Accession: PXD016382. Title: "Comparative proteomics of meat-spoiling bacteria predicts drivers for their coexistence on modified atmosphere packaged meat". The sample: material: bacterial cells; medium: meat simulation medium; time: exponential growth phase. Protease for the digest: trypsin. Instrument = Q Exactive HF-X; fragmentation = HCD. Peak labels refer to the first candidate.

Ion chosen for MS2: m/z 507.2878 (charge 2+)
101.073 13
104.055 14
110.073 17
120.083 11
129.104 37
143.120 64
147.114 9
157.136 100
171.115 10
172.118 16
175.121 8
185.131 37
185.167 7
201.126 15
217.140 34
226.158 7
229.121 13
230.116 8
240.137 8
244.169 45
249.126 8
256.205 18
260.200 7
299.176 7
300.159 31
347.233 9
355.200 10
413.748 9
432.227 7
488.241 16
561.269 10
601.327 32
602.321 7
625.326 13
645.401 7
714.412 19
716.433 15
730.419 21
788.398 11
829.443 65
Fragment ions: y1-18 = 129.10 | y1 = 147.11 | a2 = 157.14 | b2 = 185.13 | int(LD-28) = 201.13 | y2-18 = 226.16 | int(LD) = 229.12 | y2 = 244.17 | b3 = 300.16 | y3-18 = 355.20 | y4 = 488.24 | y5 = 601.33 | y6 = 714.41 | y7 = 829.44
Top hit: ALDIIDEPK
Confidence: high
Alternatives: none
Modified residues: none; Molecular formula: C45H76N10O16; Calculated mass: 1012.5441 Da; Mass error: +16.7 ppm; Share of listed intensity explained: 55%; Cleavages seen: 6 of 8; Protein match: Citrate lyase acyl carrier protein (citD, A0AB35FZ07); Protein's organism: Leuconostoc gelidum; Observed mass: 1012.561 Da; Order taken from the database: A1-L2, D6-E7